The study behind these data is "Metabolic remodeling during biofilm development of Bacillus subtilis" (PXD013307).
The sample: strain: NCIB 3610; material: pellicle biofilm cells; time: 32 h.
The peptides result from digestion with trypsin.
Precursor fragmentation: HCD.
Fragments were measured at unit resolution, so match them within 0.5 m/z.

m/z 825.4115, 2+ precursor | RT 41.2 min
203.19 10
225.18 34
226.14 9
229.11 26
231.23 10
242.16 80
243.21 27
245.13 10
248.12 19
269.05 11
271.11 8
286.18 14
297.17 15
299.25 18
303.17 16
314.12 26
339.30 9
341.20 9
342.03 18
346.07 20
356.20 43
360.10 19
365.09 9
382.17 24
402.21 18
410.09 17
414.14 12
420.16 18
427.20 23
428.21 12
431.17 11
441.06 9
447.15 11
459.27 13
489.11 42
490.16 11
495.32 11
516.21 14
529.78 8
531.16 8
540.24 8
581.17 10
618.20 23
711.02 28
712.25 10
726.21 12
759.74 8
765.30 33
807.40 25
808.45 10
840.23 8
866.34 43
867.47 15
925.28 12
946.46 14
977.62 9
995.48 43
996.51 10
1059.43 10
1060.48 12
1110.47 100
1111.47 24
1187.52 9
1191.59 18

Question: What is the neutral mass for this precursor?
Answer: 1648.808 Da, obtained as 2 × (m/z − 1.00728).

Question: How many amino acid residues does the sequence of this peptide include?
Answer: It contains 14 residues.

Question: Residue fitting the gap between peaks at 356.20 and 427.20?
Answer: Between the peaks lies a gap of 71.00, matching alanine (A), for which the residue mass is 71.04.

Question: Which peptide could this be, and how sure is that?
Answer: IQNALDETFESVQR (confidence 99%)

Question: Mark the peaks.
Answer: 303.17 is y2; 402.21 is y3; 489.11 is y4; 618.20 is y5; 765.30 is y6; 866.34 is y7; 995.48 is y8; 1110.47 is y9; 242.16 is b2; 356.20 is b3; 427.20 is b4; 540.24 is b5; 225.18 is b2-NH3; 410.09 is b4-NH3; 490.16 is y4 isotope; 867.47 is y7 isotope; 996.51 is y8 isotope; 1111.47 is y9 isotope

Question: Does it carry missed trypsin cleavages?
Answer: No, none.

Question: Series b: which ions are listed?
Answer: b2, b3, b4 and b5.